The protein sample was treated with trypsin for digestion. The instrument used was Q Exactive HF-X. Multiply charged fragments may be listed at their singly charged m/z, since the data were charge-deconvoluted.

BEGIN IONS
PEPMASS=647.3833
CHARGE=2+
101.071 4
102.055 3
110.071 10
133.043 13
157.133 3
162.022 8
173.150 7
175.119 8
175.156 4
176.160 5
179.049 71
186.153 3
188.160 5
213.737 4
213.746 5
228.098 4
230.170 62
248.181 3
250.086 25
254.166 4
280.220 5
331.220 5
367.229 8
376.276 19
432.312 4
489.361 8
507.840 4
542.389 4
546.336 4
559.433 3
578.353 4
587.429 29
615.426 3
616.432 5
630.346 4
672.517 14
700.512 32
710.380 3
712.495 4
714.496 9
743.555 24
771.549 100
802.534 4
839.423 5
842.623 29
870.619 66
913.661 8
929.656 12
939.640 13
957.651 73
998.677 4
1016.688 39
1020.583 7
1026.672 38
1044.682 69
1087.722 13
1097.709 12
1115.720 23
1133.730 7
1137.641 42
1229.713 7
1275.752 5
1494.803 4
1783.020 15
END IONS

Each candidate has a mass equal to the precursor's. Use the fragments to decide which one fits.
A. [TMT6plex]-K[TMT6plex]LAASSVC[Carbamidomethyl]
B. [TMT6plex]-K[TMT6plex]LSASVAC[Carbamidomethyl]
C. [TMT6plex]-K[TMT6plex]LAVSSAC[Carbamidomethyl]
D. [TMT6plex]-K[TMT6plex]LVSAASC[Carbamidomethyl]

Selected: C, [TMT6plex]-K[TMT6plex]LAVSSAC[Carbamidomethyl]. The counts of b and y ions that match are 5 for A, 6 for B, 9 for C and 5 for D.

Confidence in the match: very strong, 99%
Peak identities:
179.049 y(1) +C[Carbamidomethyl]
250.086 y(2) +A
587.429 b(1) +[TMT6plex]-K[TMT6plex]
700.512 b(2) +L
771.549 b(3) +A
870.619 b(4) +V
957.651 b(5) +S
1044.682 b(6) +S
1115.720 b(7) +A
939.640 b(5)-H2O
1026.672 b(6)-H2O
1097.709 b(7)-H2O
559.433 a(1)
672.517 a(2)
743.555 a(3)
842.623 a(4)
929.656 a(5)
1016.688 a(6)
1087.722 a(7)
133.043 imm. C(cam)
230.170 cleaved tag